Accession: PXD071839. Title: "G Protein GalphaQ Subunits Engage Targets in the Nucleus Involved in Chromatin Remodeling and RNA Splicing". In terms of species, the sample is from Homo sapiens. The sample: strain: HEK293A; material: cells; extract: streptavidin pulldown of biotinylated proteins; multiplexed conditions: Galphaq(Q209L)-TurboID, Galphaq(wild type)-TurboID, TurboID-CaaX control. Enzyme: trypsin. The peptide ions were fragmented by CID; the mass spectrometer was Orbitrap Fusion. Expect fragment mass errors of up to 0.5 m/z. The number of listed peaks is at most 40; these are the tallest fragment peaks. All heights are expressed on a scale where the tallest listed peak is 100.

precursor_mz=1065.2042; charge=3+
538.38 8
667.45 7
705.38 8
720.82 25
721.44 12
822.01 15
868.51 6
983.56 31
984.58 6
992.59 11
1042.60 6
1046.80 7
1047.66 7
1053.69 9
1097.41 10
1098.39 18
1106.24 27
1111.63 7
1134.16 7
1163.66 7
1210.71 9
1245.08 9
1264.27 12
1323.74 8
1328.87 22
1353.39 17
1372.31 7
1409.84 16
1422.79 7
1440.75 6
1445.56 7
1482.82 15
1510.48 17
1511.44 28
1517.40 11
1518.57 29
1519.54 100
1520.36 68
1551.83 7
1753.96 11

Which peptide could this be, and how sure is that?
* (tmtpro)-ALSEYDQVLVESDNENRMEESK(tmtpro)	0.99

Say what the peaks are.
y2 = 538.38 | y3 = 667.45 | b4 = 705.38 | y9²⁺ = 720.82 | y11²⁺ = 822.01 | b5 = 868.51 | b6 = 983.56 | b6 M+1 = 984.58 | y14²⁺ = 992.59 | y16²⁺ = 1106.24 | b7 = 1111.63 | b17²⁺ = 1134.16 | y17²⁺ = 1163.66 | b8 = 1210.71 | y18²⁺ = 1245.08 | b19²⁺ = 1264.27 | b9 = 1323.74 | b20²⁺ = 1328.87 | y20²⁺ = 1353.39 | b21²⁺ = 1372.31 | y21²⁺ = 1409.84 | y9 = 1440.75 | b11 = 1551.83 | b13 = 1753.96

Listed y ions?
y2, y3, y9, y11, y14, y16, y17, y18, y20 and y21.